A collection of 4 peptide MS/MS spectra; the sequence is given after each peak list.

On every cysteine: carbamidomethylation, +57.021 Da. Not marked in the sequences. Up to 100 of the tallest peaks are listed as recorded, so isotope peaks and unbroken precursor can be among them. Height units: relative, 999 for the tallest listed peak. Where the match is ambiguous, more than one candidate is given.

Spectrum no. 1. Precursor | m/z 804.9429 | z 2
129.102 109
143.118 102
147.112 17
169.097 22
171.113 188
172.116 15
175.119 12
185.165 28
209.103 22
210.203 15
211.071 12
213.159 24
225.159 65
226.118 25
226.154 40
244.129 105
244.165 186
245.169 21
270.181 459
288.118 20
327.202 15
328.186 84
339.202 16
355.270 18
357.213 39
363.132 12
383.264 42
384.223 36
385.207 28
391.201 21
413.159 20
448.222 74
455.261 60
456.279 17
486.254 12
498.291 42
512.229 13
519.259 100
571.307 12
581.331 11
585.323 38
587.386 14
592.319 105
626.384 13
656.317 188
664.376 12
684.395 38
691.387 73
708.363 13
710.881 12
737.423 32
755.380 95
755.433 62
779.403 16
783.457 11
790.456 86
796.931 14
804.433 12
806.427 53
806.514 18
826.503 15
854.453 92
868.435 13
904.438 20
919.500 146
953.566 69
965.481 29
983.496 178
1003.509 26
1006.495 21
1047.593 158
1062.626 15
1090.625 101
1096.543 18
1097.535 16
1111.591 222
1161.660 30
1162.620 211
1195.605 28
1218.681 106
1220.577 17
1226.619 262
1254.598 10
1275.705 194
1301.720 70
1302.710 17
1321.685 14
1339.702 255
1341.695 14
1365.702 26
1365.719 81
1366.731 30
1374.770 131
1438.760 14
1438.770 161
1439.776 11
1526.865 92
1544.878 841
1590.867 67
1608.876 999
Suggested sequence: GIVLDKEVVHAGM[Oxidation]PK
How sure: confident
Peak assignments: 1608.876 prec | 270.181 b3 | 1226.619 y11 | 1339.702 y12 | 1111.591 y10 | 1162.620 y11-CH4SO | 1275.705 y12-CH4SO | 171.113 b2 | 656.317 y6 | 244.165 y2 | 983.496 y9 | 1438.770 y13 | 1047.593 y10-CH4SO | 919.500 y9-CH4SO | 1374.770 y13-CH4SO | 129.102 y1-H2O | 1218.681 b12 | 592.319 y6-CH4SO | 244.129 int(DK) | 143.118 a2 | 1090.625 b10 | 519.259 y5 | 755.380 y7 | 854.453 y8 | 790.456 y8-CH4SO | 328.186 int(VLD) | 1365.719 b13 | 448.222 y4 | 691.387 y7-CH4SO | 1301.720 b13-CH4SO | 953.566 b9 | 755.433 b7 | 455.261 y5-CH4SO | 383.264 b4 | 498.291 b5 | 226.154 y2-H2O | 357.213 int(LDK) | 384.223 y4-CH4SO | 737.423 b7-H2O | 1366.731 b13 isotope | 1161.660 b11 | 965.481 y9-H2O | 185.165 int(IV-CO) | 213.159 int(IV) | 209.103 int(HA) | 391.201 y3 | 245.169 y2 isotope | 413.159 int(HAGM[Oxidation]) | 355.270 a4 | 147.112 y1 | 456.279 int(VLDK) | 1062.626 a10 | 327.202 y3-CH4SO | 172.116 b2 isotope | 1321.685 y12-H2O | 626.384 b6 | 486.254 int(LDKE) | 710.881 y13-H2O++ | 581.331 b11++ | 1439.776 y13 isotope

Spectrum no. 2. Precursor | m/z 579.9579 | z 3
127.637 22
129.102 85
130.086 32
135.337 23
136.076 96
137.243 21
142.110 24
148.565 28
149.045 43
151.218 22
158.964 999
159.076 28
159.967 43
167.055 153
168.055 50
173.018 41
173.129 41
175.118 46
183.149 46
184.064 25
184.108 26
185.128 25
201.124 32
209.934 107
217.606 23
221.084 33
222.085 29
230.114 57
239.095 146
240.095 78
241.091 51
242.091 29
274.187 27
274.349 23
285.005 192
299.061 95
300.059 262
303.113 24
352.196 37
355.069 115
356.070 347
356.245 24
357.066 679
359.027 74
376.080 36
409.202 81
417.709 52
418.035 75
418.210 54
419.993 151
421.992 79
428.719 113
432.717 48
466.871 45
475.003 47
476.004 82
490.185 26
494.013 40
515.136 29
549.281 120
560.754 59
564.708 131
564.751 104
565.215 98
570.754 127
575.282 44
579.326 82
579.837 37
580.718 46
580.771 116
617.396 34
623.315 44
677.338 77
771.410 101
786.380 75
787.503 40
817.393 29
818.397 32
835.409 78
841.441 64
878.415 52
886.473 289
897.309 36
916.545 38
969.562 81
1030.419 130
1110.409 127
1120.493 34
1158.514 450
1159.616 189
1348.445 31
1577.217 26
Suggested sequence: AGTPIGSGYVGTQQM[Oxidation]VR
How sure: fairly confident
Peak assignments: 549.281 y4 | 771.410 y7-CH4SO | 136.076 Imm-Y | 409.202 y7-H2O++ | 835.409 y7 | 677.338 y5 | 786.380 b9-H2O | 230.114 b3 | 418.210 y7++ | 175.118 y1 | 623.315 b8-H2O | 817.393 y7-H2O | 274.187 y2

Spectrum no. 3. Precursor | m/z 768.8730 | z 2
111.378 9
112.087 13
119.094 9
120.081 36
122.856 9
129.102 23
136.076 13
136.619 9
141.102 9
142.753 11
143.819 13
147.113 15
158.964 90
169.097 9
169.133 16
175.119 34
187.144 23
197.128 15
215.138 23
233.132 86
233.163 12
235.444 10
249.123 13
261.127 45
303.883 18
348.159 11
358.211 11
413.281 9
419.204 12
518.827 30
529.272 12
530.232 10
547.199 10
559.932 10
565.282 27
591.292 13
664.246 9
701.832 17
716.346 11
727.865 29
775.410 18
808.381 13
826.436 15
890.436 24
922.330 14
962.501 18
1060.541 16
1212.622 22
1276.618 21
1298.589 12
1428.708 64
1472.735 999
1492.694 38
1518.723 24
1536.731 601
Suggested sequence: M[Oxidation]LSEGLDALTAM[Oxidation]PR
How sure: fairly confident
Peak assignments: 1536.731 prec | 233.132 a2 | 261.127 b2 | 175.119 y1 | 890.436 y8 | 1212.622 y12-CH4SO | 1276.618 y12 | 775.410 y7 | 1060.541 y10 | 826.436 y8-CH4SO | 197.128 b2-CH4SO | 112.087 Imm-R-NH3 | 591.292 y5 | 419.204 y3 | 348.159 b3

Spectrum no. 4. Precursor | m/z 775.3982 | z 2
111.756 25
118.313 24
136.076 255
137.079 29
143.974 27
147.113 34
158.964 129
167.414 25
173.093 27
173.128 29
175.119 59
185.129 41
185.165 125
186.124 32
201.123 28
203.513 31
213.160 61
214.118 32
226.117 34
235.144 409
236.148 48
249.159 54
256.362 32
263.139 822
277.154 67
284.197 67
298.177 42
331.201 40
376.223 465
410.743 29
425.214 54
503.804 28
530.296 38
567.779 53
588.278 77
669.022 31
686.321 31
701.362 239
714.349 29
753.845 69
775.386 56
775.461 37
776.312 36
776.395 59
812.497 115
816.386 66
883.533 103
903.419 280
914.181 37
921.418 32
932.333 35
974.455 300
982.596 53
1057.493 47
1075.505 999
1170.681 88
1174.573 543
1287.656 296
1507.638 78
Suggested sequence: VYLVTASDLYSYR
How sure: confident
Peak assignments: 1075.505 y9 | 263.139 b2 | 1174.573 y10 | 376.223 b3 | 235.144 a2 | 974.455 y8 | 1287.656 y11 | 903.419 y7 | 136.076 Imm-Y | 701.362 y5 | 185.165 int(LV-CO) | 588.278 y4 | 277.154 int(YL) | 816.386 y6 | 213.160 int(LV) | 175.119 y1 | 425.214 y3 | 249.159 int(YL-CO) | 236.148 a2 isotope | 1057.493 y9-H2O | 137.079 Imm-Y isotope | 173.128 int(VT-CO) | 201.123 int(VT) | 173.093 int(TA)

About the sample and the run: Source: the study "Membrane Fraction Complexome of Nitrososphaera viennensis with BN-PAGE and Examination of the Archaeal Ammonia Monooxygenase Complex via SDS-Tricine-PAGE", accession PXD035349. The sample comes from Nitrososphaera viennensis EN76. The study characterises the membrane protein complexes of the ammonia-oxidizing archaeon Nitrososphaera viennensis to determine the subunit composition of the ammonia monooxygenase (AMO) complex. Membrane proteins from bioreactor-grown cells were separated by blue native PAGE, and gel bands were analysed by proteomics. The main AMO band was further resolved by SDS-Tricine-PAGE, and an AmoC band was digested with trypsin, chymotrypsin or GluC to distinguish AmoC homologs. Membrane fractions were isolated by ultracentrifugation, solubilised with DDM and separated by 3-12% BN-PAGE or 15% SDS-Tricine-PAGE. Gel bands were reduced, alkylated and digested with trypsin, chymotrypsin or GluC, then desalted on C18 StageTips. Analysis by nanoLC-MS/MS on a Q Exactive HF-X with HCD. Digestion enzyme: trypsin. Multiply charged fragments may be listed at their singly charged m/z, since the data were charge-deconvoluted.